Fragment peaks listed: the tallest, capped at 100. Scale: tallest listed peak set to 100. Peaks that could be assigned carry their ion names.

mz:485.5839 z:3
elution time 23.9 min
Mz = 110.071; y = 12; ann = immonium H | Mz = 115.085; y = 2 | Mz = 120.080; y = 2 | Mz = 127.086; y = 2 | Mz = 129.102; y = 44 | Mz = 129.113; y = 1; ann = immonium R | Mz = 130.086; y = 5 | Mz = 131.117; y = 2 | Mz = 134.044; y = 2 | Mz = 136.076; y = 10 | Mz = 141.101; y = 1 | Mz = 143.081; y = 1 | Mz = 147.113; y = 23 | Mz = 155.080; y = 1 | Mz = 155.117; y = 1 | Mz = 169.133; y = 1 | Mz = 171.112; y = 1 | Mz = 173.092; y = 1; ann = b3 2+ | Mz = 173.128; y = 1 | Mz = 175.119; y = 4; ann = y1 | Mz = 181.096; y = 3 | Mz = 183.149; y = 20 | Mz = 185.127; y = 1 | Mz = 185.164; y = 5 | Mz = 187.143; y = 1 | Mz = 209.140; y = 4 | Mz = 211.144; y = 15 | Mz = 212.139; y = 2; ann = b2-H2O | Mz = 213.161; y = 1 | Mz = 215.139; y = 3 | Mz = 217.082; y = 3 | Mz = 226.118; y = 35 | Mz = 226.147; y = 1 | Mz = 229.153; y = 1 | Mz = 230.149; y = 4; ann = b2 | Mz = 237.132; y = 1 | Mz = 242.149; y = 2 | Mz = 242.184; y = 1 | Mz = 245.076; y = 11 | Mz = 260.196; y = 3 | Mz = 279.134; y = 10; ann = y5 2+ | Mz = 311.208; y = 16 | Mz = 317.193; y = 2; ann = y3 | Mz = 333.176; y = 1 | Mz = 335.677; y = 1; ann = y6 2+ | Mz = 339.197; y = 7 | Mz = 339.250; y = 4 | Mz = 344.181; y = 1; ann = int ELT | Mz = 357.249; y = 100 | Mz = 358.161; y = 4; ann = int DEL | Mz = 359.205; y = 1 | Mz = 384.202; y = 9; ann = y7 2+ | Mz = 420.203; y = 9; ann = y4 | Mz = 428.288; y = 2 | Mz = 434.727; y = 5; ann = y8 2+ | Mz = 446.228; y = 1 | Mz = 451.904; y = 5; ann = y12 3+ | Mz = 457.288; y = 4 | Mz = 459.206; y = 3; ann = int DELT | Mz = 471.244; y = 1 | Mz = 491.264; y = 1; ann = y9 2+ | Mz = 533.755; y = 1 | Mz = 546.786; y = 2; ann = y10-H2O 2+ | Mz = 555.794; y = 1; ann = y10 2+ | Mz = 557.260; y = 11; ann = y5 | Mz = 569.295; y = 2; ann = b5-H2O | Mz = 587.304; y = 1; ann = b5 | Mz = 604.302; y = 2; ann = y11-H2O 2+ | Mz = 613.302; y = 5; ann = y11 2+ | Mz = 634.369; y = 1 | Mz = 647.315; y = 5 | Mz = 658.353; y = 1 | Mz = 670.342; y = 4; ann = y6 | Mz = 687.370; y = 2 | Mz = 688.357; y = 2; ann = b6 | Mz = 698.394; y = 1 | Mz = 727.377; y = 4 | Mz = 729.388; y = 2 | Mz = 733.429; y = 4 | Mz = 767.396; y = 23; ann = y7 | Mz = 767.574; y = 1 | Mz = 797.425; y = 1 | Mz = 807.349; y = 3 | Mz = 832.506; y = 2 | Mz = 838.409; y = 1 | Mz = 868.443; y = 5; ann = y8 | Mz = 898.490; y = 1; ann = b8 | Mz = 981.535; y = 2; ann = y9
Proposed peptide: TKDELTPLHCAAR
Probability: 99%
Competing matches: none
Backbone bonds with an ion: 11 of 12; Neutral mass: 1453.730 Da; Order not shown by the fragments: none

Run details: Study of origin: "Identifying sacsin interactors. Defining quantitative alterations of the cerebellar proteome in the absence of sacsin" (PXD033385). Species listed for the study: Homo sapiens and Mus musculus. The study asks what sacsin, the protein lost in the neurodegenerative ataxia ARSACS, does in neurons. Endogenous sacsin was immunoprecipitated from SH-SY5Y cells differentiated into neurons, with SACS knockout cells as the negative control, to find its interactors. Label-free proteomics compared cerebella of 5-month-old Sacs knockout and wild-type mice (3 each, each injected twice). Experimental condition: strain: C57BL/6; material: cerebellum; genotype: wild type; extract: whole tissue lysate (8 M urea); method: Orbitrap Exploris 480. Proteolysis was carried out with trypsin. Which fragmentation method? HCD.